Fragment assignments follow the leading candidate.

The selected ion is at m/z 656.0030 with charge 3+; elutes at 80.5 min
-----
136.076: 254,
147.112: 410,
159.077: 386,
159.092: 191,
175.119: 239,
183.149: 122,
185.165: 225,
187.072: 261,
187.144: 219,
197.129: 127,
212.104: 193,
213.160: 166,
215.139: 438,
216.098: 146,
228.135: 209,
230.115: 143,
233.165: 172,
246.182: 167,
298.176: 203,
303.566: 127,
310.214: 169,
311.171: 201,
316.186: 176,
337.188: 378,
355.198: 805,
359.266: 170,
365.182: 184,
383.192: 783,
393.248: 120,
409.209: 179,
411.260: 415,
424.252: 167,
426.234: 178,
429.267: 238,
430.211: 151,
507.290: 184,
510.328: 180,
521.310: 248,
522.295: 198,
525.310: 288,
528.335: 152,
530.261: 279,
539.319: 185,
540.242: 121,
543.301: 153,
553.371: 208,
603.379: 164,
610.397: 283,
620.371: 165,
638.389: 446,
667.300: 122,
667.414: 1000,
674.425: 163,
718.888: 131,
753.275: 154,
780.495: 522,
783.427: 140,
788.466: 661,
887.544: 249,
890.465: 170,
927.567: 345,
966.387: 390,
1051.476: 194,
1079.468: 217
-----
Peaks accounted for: no assignments
Proposed peptide: unknown

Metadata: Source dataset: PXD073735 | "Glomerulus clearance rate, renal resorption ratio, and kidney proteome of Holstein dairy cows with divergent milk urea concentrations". This sample is of Bos taurus origin. Sample details: strain: German Holstein; material: kidney cortex and medulla; medium: total mixed ration, 15% crude protein. Protein digestion was performed with trypsin. The data come from Q Exactive HF.